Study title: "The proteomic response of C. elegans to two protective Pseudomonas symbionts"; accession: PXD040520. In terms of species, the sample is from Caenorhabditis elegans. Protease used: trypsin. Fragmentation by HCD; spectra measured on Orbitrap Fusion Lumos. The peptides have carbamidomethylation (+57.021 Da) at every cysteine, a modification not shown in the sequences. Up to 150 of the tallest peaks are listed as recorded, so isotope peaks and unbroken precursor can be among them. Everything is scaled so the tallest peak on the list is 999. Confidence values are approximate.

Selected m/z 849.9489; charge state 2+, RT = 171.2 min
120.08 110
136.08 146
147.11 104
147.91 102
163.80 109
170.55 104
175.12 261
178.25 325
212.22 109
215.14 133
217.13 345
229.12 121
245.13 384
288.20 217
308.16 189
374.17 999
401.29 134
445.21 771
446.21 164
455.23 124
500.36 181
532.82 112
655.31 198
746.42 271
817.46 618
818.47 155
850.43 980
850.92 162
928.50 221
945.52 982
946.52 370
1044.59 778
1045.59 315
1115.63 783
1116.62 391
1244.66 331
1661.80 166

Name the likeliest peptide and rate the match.
(pyro)-QVPFEAVQAMDVILR (0.99)

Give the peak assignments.
int(PFE) at 374.17, y8 at 945.52, y10 at 1115.63, y9 at 1044.59, int(PFEA) at 445.21, y7 at 817.46, int(PF) at 245.13, y8 isotope at 946.52, int(PF-CO) at 217.13, y11 at 1244.66, y9 isotope at 1045.59, y6 at 746.42, y1 at 175.12, y8-NH3 at 928.50, y2 at 288.20, b6 at 655.31, b3 at 308.16, y4 at 500.36, int(PFEA) isotope at 446.21, y3 at 401.29, b4 at 455.23, immonium F at 120.08